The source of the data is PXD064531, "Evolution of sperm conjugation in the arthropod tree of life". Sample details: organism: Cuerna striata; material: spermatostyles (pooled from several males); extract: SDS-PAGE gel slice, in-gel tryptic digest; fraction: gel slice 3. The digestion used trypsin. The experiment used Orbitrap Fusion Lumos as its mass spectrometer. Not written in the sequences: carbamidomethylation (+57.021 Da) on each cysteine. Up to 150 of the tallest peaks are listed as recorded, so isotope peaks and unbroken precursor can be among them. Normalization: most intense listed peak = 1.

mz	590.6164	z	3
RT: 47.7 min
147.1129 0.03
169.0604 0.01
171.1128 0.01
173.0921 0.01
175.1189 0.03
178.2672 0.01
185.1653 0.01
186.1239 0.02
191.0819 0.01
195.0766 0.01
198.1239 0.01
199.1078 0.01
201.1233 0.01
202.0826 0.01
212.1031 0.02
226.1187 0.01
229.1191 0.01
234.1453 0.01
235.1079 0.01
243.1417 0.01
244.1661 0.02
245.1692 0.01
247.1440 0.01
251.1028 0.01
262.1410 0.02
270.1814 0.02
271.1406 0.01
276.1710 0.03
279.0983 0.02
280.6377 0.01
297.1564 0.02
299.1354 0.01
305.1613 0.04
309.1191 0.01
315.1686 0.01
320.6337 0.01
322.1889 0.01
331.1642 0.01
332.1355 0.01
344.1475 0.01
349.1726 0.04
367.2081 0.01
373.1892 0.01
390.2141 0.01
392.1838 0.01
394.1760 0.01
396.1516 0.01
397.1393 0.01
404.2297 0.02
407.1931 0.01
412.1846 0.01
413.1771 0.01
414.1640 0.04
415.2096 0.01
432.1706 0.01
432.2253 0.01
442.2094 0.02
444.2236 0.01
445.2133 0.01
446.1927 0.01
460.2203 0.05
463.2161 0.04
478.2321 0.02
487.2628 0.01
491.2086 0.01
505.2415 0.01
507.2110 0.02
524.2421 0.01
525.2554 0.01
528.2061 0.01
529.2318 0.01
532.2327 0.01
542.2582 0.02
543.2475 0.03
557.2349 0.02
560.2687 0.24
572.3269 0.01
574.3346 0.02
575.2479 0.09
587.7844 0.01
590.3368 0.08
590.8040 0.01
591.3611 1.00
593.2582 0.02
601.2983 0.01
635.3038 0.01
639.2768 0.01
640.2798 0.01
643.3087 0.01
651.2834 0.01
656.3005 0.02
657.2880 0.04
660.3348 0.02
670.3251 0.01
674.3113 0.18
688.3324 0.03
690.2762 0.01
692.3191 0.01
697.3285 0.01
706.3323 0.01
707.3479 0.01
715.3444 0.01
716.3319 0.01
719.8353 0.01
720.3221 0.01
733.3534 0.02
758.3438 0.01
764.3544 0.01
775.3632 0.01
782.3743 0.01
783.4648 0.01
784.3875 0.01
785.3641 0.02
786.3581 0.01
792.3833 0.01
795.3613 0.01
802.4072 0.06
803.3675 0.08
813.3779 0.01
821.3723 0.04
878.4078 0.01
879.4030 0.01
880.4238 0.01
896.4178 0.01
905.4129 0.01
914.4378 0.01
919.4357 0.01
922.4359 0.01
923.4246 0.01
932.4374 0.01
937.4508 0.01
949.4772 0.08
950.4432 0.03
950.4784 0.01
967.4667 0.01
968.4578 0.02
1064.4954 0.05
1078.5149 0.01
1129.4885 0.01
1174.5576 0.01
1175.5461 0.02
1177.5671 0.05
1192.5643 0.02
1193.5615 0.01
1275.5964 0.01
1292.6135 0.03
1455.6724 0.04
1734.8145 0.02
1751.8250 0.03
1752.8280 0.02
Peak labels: {"147.1129": "y1 +K", "262.1410": "y2 +D", "349.1726": "y3 +S", "463.2161": "y4 +N", "560.2687": "y5 +P", "280.6377": "y5^2+", "674.3113": "y6 +N", "802.4072": "y7 +K", "949.4772": "y8 +F", "1064.4954": "y9 +D", "1292.6135": "y11 +DL", "1455.6724": "y12 +Y", "792.3833": "y13^2+ +K", "315.1686": "b3 +EGK", "478.2321": "b4 +Y", "593.2582": "b5 +D", "821.3723": "b7 +LD", "331.1642": "y3-H2O", "446.1927": "y4-NH3", "542.2582": "y5-H2O", "543.2475": "y5-NH3", "656.3005": "y6-H2O", "657.2880": "y6-NH3", "784.3875": "y7-H2O", "524.2421": "y9-NH3^2+", "1275.5964": "y11-NH3", "719.8353": "y12-NH3^2+", "169.0604": "b2-H2O", "297.1564": "b3-H2O", "460.2203": "b4-H2O", "575.2479": "b5-H2O", "688.3324": "b6-H2O", "803.3675": "b7-H2O", "1078.5149": "b9-H2O", "1192.5643": "b10-H2O", "186.1239": "GK internal", "201.1233": "DL-CO internal", "202.0826": "NS internal", "212.1031": "NP internal", "229.1191": "DL internal", "251.1028": "YD-CO internal", "276.1710": "FK internal", "279.0983": "YD internal", "299.1354": "PNS internal", "344.1475": "DLD internal", "390.2141": "FKN internal", "392.1838": "YDL internal", "407.1931": "KYD internal", "413.1771": "NPNS internal", "414.1640": "PNSD internal", "505.2415": "DFKN internal", "507.2110": "YDLD internal", "950.4784": "y8 iso1", "1193.5615": "b10-H2O iso1"}
Candidate sequences:
  EGKYDLDFKNPNSDK	confident
PTMs: none; Chemical formula: C77H116N20O28; Calculated monoisotopic mass: 1768.8268 Da; Bonds covered: 13 of 14; Residues the ladder does not order: E1-G2